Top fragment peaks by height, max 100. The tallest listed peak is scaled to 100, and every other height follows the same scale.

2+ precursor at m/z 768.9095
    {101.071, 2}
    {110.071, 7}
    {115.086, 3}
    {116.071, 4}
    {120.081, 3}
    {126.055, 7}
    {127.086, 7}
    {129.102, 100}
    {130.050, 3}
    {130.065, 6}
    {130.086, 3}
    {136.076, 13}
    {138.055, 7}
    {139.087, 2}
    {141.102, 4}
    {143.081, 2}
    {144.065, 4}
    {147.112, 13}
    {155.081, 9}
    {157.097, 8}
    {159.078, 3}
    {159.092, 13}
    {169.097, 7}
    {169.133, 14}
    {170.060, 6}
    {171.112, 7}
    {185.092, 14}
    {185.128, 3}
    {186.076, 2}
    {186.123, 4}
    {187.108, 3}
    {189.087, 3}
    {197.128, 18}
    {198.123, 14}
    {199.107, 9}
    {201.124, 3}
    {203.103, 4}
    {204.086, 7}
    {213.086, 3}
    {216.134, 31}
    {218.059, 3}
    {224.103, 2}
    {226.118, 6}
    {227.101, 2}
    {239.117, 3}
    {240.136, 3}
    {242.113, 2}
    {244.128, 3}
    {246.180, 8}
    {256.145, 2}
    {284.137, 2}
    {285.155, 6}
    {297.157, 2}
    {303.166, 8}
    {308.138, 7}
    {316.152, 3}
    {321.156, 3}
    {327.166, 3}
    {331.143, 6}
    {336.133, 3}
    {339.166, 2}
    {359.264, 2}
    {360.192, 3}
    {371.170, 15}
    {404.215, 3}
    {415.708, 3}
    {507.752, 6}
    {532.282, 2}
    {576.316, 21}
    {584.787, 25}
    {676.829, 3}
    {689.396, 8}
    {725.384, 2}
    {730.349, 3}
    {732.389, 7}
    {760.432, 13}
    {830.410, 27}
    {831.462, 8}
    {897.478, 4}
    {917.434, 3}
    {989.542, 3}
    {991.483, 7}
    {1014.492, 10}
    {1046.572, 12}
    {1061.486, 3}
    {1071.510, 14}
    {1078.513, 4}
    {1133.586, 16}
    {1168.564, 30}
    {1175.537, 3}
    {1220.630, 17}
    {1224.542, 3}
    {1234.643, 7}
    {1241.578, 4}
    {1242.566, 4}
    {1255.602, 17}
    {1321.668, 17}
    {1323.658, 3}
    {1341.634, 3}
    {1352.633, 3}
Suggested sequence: SKSTSGGTAALGC[Carbamidomethyl]LVK
Match confidence: 0.99
Runners-up: none in contention
Modified residues: carbamidomethylation on C13
Elemental formula: C63H113N19O23S
Calculated mass: 1535.7977 Da
Precursor error: +4.4 ppm
Matched intensity: 44%
Backbone bonds with an ion: 13 of 15
Residues the ladder does not order: G7-T8, G12-C13
Fragment ions: 147.112 y1; 246.180 y2; 359.264 y3; 576.316 y5; 689.396 y6; 760.432 y7; 831.462 y8; 989.542 y10; 1046.572 y11; 1133.586 y12; 1234.643 y13; 1321.668 y14; 725.384 y15²⁺; 216.134 b2; 303.166 b3; 404.215 b4; 129.102 y1-H2O; 130.086 y1-NH3; 198.123 b2-H2O; 199.107 b2-NH3; 285.155 b3-H2O; 830.410 b10-H2O; 415.708 b10-H2O²⁺; 226.118 TAA-H2O internal; 244.128 TAA internal; 331.143 LGC[Carbamidomethyl] internal

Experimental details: Sample: Homo sapiens. The study asks why the celiac disease associated HLA-DQ variants DQ2.5, DQ2.2 and DQ7.5 carry different disease risks by comparing the self-peptides they present. HLA-DQ molecules were affinity purified from nine EBV-transformed B-lymphoblastoid cell lines, three per DQ type, and the bound peptides were eluted. Each cell line had two biological experiments, each run in triplicate by LC-MS/MS, for label-free relative quantification and binding motif analysis. HLA-DQ was affinity purified with anti-DQ antibody SPV-L3, and peptides were acid eluted and desalted on C18 tips. Analysis used nano-LC on a PepMap C18 15 cm column with a 45 min gradient, Q Exactive data-dependent MS/MS, and MaxQuant label-free quantification. Experimental condition: strain: EBV-transformed B-lymphoblastoid cell line; material: cells; medium: RPMI with 10% fetal calf serum; extract: HLA-DQ bound peptides, anti-DQ affinity purification and acid elution; method: nano-LC C18, Q Exactive data-dependent acquisition, positive mode. The spectra were recorded with HCD fragmentation.